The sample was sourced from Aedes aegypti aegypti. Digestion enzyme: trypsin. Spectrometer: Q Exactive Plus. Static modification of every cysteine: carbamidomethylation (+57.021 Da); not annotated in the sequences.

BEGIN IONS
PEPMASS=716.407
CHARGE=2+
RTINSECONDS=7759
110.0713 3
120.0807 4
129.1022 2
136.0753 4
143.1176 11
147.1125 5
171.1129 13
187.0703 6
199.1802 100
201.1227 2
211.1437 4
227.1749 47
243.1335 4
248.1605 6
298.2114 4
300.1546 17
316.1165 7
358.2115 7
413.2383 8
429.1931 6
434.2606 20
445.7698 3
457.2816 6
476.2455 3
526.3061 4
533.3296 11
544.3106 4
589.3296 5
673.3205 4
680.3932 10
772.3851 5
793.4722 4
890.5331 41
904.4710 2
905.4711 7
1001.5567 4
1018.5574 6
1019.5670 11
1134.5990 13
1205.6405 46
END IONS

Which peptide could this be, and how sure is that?
LIADEPLFVSVTK, 99%

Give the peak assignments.
147.1125 y1 +K | 248.1605 y2 +T | 434.2606 y4 +SV | 533.3296 y5 +V | 680.3932 y6 +F | 793.4722 y7 +L | 890.5331 y8 +P | 445.7698 y8(2+) | 1019.5670 y9 +E | 1134.5990 y10 +D | 1205.6405 y11 +A | 227.1749 b2 +LI | 298.2114 b3 +A | 413.2383 b4 +D | 129.1022 y1-18 | 1001.5567 y9-18 | 199.1802 a2 | 187.0703 int AD | 201.1227 int VT | 211.1437 int PL | 300.1546 int IAD | 358.2115 int PLF | 457.2816 int PLFV | 544.3106 int PLFVS | 120.0807 immonium F